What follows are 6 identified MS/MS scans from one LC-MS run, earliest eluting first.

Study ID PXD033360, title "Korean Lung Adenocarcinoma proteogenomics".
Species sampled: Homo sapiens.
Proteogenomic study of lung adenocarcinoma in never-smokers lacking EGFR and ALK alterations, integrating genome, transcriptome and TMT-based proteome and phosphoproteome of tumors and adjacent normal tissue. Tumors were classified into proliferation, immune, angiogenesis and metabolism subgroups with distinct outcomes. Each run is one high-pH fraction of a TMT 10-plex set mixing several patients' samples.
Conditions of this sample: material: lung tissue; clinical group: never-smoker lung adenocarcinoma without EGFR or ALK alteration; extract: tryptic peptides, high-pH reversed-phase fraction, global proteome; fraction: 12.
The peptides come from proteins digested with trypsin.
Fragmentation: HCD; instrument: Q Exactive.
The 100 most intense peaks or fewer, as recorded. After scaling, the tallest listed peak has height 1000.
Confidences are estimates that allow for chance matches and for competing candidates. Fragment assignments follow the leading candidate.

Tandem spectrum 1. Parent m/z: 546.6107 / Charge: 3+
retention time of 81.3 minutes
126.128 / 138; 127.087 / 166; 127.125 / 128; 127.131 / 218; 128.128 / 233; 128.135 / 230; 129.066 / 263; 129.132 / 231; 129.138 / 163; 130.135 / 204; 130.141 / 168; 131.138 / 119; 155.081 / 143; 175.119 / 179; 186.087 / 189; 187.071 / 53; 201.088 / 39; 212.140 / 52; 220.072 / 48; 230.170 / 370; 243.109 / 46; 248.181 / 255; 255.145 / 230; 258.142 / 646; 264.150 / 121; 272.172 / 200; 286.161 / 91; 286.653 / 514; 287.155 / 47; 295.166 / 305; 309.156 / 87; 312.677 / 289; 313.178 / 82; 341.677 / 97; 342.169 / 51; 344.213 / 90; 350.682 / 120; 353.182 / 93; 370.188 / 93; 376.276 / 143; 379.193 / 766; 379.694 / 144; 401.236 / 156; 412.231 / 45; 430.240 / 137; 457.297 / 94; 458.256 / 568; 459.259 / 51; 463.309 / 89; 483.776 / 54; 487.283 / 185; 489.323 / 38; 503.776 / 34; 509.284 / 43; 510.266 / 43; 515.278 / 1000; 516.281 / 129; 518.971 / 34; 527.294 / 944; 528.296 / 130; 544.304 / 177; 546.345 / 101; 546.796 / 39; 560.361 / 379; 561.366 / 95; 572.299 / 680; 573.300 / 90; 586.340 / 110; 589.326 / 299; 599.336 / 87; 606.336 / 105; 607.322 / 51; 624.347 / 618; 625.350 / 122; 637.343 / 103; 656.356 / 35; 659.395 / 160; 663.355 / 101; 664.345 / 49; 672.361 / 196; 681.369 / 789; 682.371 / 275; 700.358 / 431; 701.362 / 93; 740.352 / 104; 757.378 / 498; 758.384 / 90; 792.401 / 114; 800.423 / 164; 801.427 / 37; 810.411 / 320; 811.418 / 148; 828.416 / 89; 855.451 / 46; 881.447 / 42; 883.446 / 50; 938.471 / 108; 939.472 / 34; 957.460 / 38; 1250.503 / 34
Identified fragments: y1 (175.12), y2 (272.17), y4 (430.24), y5 (527.29), y5²⁺ (264.15), y6 (624.35), y6²⁺ (312.68), y7 (681.37), y8 (810.41), y9 (881.45), y10 (938.47), b2 (344.21), b3 (401.24), b4 (458.26), b5 (515.28), b6 (572.30), b7 (700.36), b8 (757.38), b9 (828.42), b10 (957.46), y2-NH3 (255.15), y4-H2O (412.23), y5-H2O (509.28), y5-NH3 (510.27), y6-H2O (606.34), y6-NH3 (607.32), y7-H2O (663.36), y7-NH3 (664.35), y8-H2O (792.40), b8-NH3 (740.35), a5 (487.28), a6 (544.30), a7 (672.36), a9 (800.42), internal GP-CO (127.09), internal GA (129.07), internal GP (155.08), internal GQ (186.09), internal EG (187.07), internal AE (201.09), internal GGQ (243.11), internal GPPG (309.16), internal PPGT (353.18), cleaved tag (230.17), reporter (126.13), reporter (127.13), reporter (127.13), reporter (128.13), reporter (128.14), reporter (129.13), reporter (129.14), reporter (130.14), reporter (130.14), reporter (131.14), y6²⁺+i (313.18), b4+i (459.26), b5+i (516.28), y5+i (528.30), b6+i (573.30), y6+i (625.35), y7+i (682.37), b7+i (701.36), b8+i (758.38), a9+i (801.43), y8+i (811.42), y10+i (939.47)
First choice: (+229.16)-GGGGGGQGAEGPPGTPR
Chance of being right: 99%
From protein: Rho guanine nucleotide exchange factor 40 (ARHGEF40, Q8TER5) | Position in protein: 357-373

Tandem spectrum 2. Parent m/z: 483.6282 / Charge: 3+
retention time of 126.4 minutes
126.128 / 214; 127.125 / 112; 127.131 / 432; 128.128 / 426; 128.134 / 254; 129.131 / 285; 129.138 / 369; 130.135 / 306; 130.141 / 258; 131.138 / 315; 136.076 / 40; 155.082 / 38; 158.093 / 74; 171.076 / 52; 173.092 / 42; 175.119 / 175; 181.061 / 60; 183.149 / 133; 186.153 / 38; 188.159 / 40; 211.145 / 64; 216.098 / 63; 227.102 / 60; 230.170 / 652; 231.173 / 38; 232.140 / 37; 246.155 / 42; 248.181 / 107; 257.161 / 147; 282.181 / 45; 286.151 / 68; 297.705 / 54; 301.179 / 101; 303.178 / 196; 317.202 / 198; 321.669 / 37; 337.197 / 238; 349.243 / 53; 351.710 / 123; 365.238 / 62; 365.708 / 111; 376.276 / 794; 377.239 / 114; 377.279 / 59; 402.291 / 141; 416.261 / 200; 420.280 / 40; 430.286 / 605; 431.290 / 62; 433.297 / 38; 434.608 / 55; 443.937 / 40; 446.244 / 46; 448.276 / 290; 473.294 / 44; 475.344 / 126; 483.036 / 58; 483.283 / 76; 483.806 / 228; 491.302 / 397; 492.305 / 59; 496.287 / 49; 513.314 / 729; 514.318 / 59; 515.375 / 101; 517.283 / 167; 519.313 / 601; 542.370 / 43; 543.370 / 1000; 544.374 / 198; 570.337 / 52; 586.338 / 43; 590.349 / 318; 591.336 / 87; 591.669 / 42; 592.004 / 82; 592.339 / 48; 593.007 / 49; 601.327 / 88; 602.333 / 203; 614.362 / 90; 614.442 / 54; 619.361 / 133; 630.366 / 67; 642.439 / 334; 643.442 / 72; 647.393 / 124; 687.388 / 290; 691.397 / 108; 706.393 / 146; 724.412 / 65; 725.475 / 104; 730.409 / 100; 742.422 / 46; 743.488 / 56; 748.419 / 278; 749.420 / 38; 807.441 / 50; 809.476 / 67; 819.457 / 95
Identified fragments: y1 (376.28), y2 (491.30), y2²⁺ (246.16), y3 (619.36), y4 (706.39), y5 (807.44), b1 (317.20), b2 (430.29), b3 (543.37), b4 (642.44), b5 (743.49), y2-H2O (473.29), y3-NH3 (602.33), y3-H2O²⁺ (301.18), b5-H2O (725.48), a2 (402.29), a3 (515.38), a4 (614.44), cleaved tag (230.17), reporter (126.13), reporter (127.13), reporter (127.13), reporter (128.13), reporter (128.13), reporter (129.13), reporter (129.14), reporter (130.14), reporter (130.14), reporter (131.14), cleaved tag+i (231.17), y1+i (377.28), b2+i (431.29), y2+i (492.31), b3+i (544.37), b4+i (643.44)
First choice: (+229.16)-SILVTSQDK(+229.16)
Chance of being right: 99%

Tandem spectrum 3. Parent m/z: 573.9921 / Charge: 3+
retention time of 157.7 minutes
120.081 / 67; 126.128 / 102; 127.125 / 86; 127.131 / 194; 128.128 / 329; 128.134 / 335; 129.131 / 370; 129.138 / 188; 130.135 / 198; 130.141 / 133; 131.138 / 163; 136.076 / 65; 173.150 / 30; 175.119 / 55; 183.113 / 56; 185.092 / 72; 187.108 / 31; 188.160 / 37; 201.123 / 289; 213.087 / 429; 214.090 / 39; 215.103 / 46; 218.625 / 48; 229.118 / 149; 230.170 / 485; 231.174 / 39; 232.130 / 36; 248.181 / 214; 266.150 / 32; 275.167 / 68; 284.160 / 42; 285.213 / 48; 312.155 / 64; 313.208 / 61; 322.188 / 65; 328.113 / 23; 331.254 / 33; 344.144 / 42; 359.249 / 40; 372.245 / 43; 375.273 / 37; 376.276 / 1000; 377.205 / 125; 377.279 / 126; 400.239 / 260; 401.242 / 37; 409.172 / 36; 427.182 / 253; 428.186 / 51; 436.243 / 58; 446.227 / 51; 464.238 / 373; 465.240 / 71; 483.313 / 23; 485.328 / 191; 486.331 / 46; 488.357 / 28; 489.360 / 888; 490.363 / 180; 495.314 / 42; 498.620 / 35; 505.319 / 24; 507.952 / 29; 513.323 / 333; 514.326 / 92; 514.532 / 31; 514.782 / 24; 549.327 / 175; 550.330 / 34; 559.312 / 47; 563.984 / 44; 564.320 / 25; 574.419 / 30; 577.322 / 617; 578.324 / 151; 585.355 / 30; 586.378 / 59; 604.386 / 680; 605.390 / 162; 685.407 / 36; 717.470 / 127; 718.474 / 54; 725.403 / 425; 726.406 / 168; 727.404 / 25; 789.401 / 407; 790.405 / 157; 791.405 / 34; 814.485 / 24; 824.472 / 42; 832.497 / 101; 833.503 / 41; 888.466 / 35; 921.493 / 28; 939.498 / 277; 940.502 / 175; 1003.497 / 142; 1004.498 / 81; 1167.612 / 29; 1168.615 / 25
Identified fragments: y1 (376.28), y2 (489.36), y3 (604.39), y4 (717.47), y5 (832.50), b1 (377.21), b2 (464.24), b3 (577.32), b5 (789.40), b6 (888.47), b7 (1003.50), y1-NH3 (359.25), y3-H2O (586.38), y5-H2O (814.49), b2-CH4SO (400.24), b2-H2O (446.23), b3-CH4SO (513.32), b3-H2O (559.31), b5-CH4SO (725.40), b6-CH4SO (824.47), b7-CH4SO (939.50), b9-CH4SO (1167.61), a2 (436.24), a3 (549.33), internal SL-H2O (183.11), internal PD-CO (185.09), internal DV-CO (187.11), internal SL (201.12), internal PD (213.09), internal DV (215.10), internal DL (229.12), internal PDV (312.16), internal DLD (344.14), internal PDVD (427.18), cleaved tag (230.17), reporter (126.13), reporter (127.13), reporter (127.13), reporter (128.13), reporter (128.13), reporter (129.13), reporter (129.14), reporter (130.14), reporter (130.14), reporter (131.14), internal PD+i (214.09), cleaved tag+i (231.17), y1+i (377.28), b2-CH4SO+i (401.24), internal PDVD+i (428.19), b2+i (465.24), y2+i (490.36), b3-CH4SO+i (514.33), a3+i (550.33), b3+i (578.32), y3+i (605.39), y4+i (718.47), b5-CH4SO+i (726.41), b5-CH4SO+2i (727.40), b5+i (790.41), b5+2i (791.41), y5+i (833.50), b7-CH4SO+i (940.50), b7+i (1004.50), b9-CH4SO+i (1168.62)
First choice: (+229.16)-M(+15.99)SLPDVDLDLK(+229.16)
Chance of being right: 99%
From protein: Neuroblast differentiation-associated protein AHNAK (AHNAK, Q09666) | Position in protein: 1067-1077

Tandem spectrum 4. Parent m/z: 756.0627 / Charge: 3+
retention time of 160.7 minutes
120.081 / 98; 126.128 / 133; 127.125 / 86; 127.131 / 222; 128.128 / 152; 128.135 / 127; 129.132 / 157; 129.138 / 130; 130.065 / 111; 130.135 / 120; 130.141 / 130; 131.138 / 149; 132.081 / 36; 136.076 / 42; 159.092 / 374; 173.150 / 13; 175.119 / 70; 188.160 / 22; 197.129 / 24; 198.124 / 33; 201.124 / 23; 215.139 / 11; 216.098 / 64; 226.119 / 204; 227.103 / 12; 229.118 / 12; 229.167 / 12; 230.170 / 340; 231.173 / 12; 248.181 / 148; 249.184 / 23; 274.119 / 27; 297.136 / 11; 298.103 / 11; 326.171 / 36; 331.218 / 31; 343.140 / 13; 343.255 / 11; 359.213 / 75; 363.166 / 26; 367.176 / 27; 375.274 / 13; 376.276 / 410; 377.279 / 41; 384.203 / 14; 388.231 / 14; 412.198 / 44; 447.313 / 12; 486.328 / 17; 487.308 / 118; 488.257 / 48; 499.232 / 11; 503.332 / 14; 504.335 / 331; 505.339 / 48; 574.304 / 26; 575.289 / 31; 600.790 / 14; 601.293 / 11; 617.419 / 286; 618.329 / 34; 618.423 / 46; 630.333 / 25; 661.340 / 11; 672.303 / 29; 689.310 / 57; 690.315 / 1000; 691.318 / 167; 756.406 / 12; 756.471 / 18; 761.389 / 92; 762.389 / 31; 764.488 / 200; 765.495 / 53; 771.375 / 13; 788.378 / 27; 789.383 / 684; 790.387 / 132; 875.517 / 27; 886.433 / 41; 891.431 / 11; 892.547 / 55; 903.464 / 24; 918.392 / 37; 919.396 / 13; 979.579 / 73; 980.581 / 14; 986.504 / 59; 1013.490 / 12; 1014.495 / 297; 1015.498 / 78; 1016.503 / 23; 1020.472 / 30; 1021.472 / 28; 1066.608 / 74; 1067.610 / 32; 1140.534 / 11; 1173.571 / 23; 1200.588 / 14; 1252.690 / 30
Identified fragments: y1 (376.28), y2 (504.34), y3 (617.42), y4 (764.49), y5 (892.55), y6 (979.58), y7 (1066.61), y8 (1252.69), b1 (359.21), b2 (488.26), b3 (575.29), b4 (690.32), b5 (789.38), b6 (886.43), b7 (1014.50), y2-NH3 (487.31), y5-NH3 (875.52), b4-H2O (672.30), b5-H2O (771.38), a1 (331.22), a5 (761.39), a7 (986.50), internal VP (197.13), internal PQ-CO (198.12), internal SQ (216.10), internal PQ (226.12), internal WS (274.12), internal SQF (363.17), internal PQW (412.20), internal PQWS (499.23), immonium F (120.08), immonium W (159.09), cleaved tag (230.17), reporter (126.13), reporter (127.13), reporter (127.13), reporter (128.13), reporter (128.14), reporter (129.13), reporter (129.14), reporter (130.14), reporter (130.14), reporter (131.14), cleaved tag+i (231.17), y1+i (377.28), y2+i (505.34), y3+i (618.42), b4+i (691.32), a5+i (762.39), y4+i (765.50), b5+i (790.39), y6+i (980.58), b7+i (1015.50), b7+2i (1016.50), y7+i (1067.61)
First choice: (+229.16)-EESDVPQWSSQFLQK(+229.16)
Chance of being right: 99%
From protein: Abasic site processing protein HMCES (HMCES, Q96FZ2) | Position in protein: 307-321

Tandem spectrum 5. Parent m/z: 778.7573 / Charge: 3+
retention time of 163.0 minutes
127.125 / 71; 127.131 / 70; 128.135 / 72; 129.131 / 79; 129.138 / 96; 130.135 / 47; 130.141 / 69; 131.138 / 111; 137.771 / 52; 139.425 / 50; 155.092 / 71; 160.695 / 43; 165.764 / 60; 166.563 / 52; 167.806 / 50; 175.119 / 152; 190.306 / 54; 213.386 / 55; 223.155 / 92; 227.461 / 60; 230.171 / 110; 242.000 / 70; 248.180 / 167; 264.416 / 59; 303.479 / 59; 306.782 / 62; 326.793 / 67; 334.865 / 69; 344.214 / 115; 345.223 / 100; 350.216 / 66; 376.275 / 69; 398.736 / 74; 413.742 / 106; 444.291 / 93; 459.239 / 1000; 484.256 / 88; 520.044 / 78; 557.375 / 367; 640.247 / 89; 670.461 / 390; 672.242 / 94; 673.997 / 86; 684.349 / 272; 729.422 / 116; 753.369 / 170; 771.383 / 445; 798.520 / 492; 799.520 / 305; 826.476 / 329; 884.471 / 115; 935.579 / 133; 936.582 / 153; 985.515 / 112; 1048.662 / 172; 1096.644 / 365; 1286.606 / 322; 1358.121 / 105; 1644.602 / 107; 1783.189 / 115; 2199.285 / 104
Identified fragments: y1 (175.12), y3 (345.22), y4 (444.29), y5 (557.38), y6 (670.46), y7 (798.52), y8 (935.58), y9 (1048.66), b1 (344.21), b2 (459.24), b4 (684.35), b5 (771.38), b6 (884.47), b7 (985.52), b10 (1286.61), b5-H2O (753.37), cleaved tag (230.17), reporter (127.13), reporter (127.13), reporter (128.14), reporter (129.13), reporter (129.14), reporter (130.14), reporter (130.14), reporter (131.14), y7+i (799.52), y8+i (936.58)
First choice: (+229.16)-NDPQSITADDLHQLLVVAR
Chance of being right: 99%
From protein: Mini-chromosome maintenance complex-binding protein (MCMBP, Q9BTE3) | Position in protein: 583-601

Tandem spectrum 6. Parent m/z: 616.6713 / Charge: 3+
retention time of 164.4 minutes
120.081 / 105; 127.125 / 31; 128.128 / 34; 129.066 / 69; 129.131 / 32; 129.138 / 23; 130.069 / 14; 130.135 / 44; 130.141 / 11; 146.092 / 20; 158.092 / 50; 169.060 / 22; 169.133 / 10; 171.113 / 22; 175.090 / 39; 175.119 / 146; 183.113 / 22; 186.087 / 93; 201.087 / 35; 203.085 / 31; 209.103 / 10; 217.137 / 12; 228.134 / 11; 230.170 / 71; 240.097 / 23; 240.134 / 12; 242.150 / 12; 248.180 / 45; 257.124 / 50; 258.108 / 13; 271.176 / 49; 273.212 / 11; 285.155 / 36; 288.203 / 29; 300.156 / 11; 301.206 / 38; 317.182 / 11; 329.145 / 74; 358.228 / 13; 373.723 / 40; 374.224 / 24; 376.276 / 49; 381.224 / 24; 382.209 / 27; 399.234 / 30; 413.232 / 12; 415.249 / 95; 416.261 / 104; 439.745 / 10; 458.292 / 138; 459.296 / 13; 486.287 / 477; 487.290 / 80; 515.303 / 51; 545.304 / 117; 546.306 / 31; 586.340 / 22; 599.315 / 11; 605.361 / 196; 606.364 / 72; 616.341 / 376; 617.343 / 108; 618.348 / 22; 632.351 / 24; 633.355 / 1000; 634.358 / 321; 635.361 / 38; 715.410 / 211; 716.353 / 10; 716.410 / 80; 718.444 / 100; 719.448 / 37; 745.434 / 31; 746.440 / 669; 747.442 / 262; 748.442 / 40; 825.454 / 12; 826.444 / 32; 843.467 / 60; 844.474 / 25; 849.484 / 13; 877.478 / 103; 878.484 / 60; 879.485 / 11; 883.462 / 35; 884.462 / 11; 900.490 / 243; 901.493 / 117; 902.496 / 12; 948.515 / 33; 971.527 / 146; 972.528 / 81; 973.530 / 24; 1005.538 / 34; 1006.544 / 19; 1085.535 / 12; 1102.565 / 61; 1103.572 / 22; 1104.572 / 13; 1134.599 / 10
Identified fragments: y1 (175.12), y2 (288.20), y3 (416.26), y4 (545.30), y6 (715.41), y7 (843.47), y8 (900.49), y9 (971.53), y10 (1102.57), b1 (301.21), b2 (358.23), b3 (415.25), b4 (486.29), b5 (633.36), b6 (746.44), b7 (877.48), b8 (948.52), b9 (1005.54), y1-NH3 (158.09), y2-NH3 (271.18), y3-NH3 (399.23), y5-NH3 (599.32), y7-H2O (825.45), y7-NH3 (826.44), y7-H2O²⁺ (413.23), y8-NH3 (883.46), y10-NH3 (1085.54), a1 (273.21), a4 (458.29), a5 (605.36), a6 (718.44), a7 (849.48), internal GA (129.07), internal VA (171.11), internal MA-CO (175.09), internal GQ (186.09), internal AE (201.09), internal MA (203.09), internal QV (228.13), internal EQ-H2O (240.10), internal QL (242.15), internal AGQ (257.12), internal EQ (258.11), internal GQV (285.16), internal VAE (300.16), internal AEQ (329.15), immonium F (120.08), cleaved tag (230.17), reporter (127.13), reporter (128.13), reporter (129.13), reporter (129.14), reporter (130.14), reporter (130.14), internal GA+i (130.07), a4+i (459.30), b4+i (487.29), y4+i (546.31), a5+i (606.36), b5+i (634.36), b5+2i (635.36), y6+i (716.41), a6+i (719.45), b6+i (747.44), b6+2i (748.44), y7+i (844.47), b7+i (878.48), b7+2i (879.49), y8-NH3+i (884.46), y8+i (901.49), y8+2i (902.50), y9+i (972.53), y9+2i (973.53), b9+i (1006.54), y10+i (1103.57), y10+2i (1104.57)
First choice: (+229.16)-AGGAFLMAGQVAEQLR
Chance of being right: 99%
From protein: Laminin subunit beta-3 (LAMB3, Q13751) | Position in protein: 825-840